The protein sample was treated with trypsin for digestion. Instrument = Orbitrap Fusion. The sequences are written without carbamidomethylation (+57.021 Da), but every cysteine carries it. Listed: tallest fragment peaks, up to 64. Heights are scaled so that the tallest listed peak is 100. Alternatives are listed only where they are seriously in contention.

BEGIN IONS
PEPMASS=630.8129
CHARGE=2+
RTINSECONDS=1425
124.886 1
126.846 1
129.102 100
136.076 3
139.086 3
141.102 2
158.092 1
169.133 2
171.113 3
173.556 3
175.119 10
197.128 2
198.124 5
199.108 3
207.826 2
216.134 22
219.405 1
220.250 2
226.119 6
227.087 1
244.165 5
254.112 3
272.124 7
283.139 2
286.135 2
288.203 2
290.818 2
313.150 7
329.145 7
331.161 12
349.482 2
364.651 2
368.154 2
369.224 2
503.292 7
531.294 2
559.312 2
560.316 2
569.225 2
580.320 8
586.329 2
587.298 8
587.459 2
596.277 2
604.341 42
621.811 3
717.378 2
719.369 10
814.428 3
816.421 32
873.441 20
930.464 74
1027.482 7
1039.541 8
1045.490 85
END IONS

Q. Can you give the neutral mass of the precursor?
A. It is 1259.611 Da, since (m/z − 1.00728) × 2 gives that value.

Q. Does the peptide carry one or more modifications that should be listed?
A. Modifications to report: none.

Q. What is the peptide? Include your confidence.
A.
- SKDGGPDTGGTLR	99%

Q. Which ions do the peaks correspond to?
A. 158.092 is y1-17, 175.119 is y1, 198.124 is b2-18, 199.108 is b2-17, 216.134 is b2, 288.203 is y2, 313.150 is b3-18, 329.145 is b7^2+, 331.161 is b3, 503.292 is y5, 586.329 is y6-18, 587.298 is y12^2+, 604.341 is y6, 621.811 is parent-18^2+, 719.369 is y7, 816.421 is y8, 873.441 is y9, 930.464 is y10, 1027.482 is y11-18, 1045.490 is y11

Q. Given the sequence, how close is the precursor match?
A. That is an error of +0.5 ppm, since the calculated m/z is 630.8126.

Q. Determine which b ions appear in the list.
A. b2, b3 and b7.

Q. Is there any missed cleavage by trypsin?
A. 1; cleavage was missed after K2.